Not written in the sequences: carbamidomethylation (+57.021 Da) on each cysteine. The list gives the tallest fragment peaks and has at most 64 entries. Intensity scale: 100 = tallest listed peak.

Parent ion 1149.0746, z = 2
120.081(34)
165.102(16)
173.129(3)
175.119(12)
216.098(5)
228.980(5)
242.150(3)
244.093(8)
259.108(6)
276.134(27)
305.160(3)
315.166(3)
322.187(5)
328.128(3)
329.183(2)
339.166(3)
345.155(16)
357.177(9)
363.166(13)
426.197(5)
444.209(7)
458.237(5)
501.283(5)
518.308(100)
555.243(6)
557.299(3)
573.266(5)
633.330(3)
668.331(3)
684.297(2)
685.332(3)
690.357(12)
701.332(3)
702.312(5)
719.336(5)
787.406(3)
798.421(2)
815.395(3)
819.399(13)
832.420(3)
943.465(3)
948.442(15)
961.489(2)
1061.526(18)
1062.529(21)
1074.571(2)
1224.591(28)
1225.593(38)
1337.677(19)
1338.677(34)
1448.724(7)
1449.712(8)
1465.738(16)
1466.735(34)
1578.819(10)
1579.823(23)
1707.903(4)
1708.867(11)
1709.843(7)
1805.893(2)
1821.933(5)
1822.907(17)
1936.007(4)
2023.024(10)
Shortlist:
- FQSLNELQLYLEEGDPVFR	secure, 99%
PTMs: none | Molecular formula: C105H157N25O33 | Error: -1.3 ppm | Bond coverage: 14 of 18 | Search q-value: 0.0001 | Order not fixed by the main ion series: F1-Q2, L4-E6, P16-V17
Peak annotations:
m/z 120.081: Imm-F
m/z 175.119: y1
m/z 216.098: internal QS
m/z 242.150: internal LQ
m/z 244.093: internal NE
m/z 259.108: b2-NH3
m/z 276.134: b2
m/z 305.160: y2-NH3
m/z 315.166: internal SLN
m/z 322.187: y2
m/z 329.183: internal QSL
m/z 339.166: internal LNE-H2O
m/z 345.155: b3-H2O
m/z 357.177: internal LNE
m/z 363.166: b3
m/z 444.209: internal SLNE
m/z 458.237: b4-H2O
m/z 501.283: y4-NH3
m/z 518.308: y4
m/z 573.266: b5-NH3
m/z 633.330: y5
m/z 690.357: y6
m/z 702.312: b6-NH3
m/z 719.336: b6
m/z 815.395: b7-NH3
m/z 819.399: y7
m/z 832.420: b7
m/z 948.442: y8
m/z 1061.526: y9
m/z 1062.529: y9+i
m/z 1224.591: y10
m/z 1225.593: y10+i
m/z 1337.677: y11
m/z 1465.738: y12
m/z 1578.819: y13

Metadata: Recorded for this sample: organism: Metallosphaera javensis; material: whole cells; treatment: none (host monoculture). Peptides were produced with trypsin as the protease. MS2 spectra: HCD, acquired on Orbitrap Exploris 480.